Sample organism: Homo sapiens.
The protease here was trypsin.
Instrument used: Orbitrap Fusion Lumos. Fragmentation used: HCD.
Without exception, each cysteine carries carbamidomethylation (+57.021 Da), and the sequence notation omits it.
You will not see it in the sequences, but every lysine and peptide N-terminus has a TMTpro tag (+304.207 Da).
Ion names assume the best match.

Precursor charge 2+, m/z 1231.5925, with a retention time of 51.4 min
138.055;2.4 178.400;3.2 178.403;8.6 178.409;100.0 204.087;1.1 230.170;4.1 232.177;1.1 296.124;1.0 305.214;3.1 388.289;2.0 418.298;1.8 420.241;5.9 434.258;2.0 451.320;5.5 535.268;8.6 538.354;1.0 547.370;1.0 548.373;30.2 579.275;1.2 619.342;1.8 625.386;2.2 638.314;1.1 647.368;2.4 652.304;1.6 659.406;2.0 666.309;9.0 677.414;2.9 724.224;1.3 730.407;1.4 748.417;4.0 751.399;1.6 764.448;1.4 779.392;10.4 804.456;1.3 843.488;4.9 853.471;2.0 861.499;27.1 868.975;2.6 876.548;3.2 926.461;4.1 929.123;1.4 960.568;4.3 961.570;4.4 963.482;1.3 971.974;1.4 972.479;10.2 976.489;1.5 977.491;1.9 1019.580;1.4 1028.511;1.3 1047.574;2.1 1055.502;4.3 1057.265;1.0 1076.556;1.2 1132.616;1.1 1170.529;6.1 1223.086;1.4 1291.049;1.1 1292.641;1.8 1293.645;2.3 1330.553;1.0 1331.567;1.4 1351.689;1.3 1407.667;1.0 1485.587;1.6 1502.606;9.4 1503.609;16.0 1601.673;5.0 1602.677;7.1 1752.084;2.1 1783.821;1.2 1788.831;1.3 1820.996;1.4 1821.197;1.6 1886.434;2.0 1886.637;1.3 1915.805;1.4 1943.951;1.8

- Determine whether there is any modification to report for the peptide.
  Modifications to report: none.

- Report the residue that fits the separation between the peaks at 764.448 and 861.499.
  Gap of 97.051 observed, consistent with residue mass 97.053 for proline (P).

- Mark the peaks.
  cleaved tag 305.214, b1 420.241, y1 451.320, b2 535.268, y2 548.373, a3 638.314, y3-H2O 659.406, b3 666.309, y3 677.414, a4 751.399, y4 764.448, b4 779.392, y5-H2O 843.488, y5 861.499, b5 926.461, y6 960.568, y6 isotope 961.570, b6 1055.502, y8 1132.616, b7 1170.529, y9 1292.641, y9 isotope 1293.645, b8 1330.553, b8 isotope 1331.567, y10 1407.667, b10 1502.606, b10 isotope 1503.609, b11 1601.673, b11 isotope 1602.677

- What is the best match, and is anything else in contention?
  DDMIFEDCGDVPSEPK, 99%

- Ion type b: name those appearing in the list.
  b1, b2, b3, b4, b5, b6, b7, b8, b10 and b11.